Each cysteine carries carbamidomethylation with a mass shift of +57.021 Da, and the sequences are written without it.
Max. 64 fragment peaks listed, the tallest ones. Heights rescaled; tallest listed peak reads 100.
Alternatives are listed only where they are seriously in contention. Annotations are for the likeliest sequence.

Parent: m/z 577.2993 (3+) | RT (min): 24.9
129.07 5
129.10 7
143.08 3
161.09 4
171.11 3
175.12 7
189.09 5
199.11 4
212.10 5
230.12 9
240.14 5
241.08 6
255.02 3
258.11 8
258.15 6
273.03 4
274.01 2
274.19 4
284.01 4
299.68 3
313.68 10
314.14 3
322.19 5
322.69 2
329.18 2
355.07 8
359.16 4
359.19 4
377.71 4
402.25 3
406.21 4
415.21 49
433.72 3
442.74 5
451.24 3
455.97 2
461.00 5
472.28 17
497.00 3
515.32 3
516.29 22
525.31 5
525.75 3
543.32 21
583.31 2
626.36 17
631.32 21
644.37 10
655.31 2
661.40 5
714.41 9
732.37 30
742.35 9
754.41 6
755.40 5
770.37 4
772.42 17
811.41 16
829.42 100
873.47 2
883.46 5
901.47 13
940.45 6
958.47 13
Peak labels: [(175.12, "y1+"), (274.19, "y2+"), (402.25, "y3+"), (516.29, "y4+"), (631.32, "y5+"), (732.37, "y6+"), (829.42, "y7+"), (415.21, "y7++"), (958.47, "y8+"), (258.15, "b2+"), (359.19, "b3+"), (472.28, "b4+"), (543.32, "b5+"), (644.37, "b6+"), (322.69, "b6++"), (772.42, "b7+"), (901.47, "b8+"), (451.24, "b8++"), (811.41, "y7-H2O+"), (406.21, "y7-H2O++"), (940.45, "y8-H2O+"), (240.14, "b2-H2O+"), (525.31, "b5-H2O+"), (626.36, "b6-H2O+"), (313.68, "b6-H2O++"), (754.41, "b7-H2O+"), (755.40, "b7-NH3+"), (377.71, "b7-H2O++"), (883.46, "b8-H2O+"), (515.32, "a5+"), (873.47, "a8+"), (171.11, "int. PT-CO"), (199.11, "int. PT"), (212.10, "int. TQ-H2O"), (230.12, "int. TQ"), (258.11, "int. QE"), (314.14, "int. PTD"), (359.16, "int. TQE"), (655.31, "int. PTDNQV")]
Assignment: KETLATQEPTDNQVR
Chance of being right: 0.99
Precursor mass error: +6.8 ppm; Matched intensity: 81%; Backbone bonds with an ion: 13 of 14; Source protein: Rho GTPase-activating protein 7 (DLC1, Q96QB1); Residues: 322-336; Taxon: Homo sapiens; Measured neutral mass: 1728.876 Da; Residues whose order the peaks leave open: K1-E2

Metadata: The specimen is from Homo sapiens. Fragmentation used: HCD.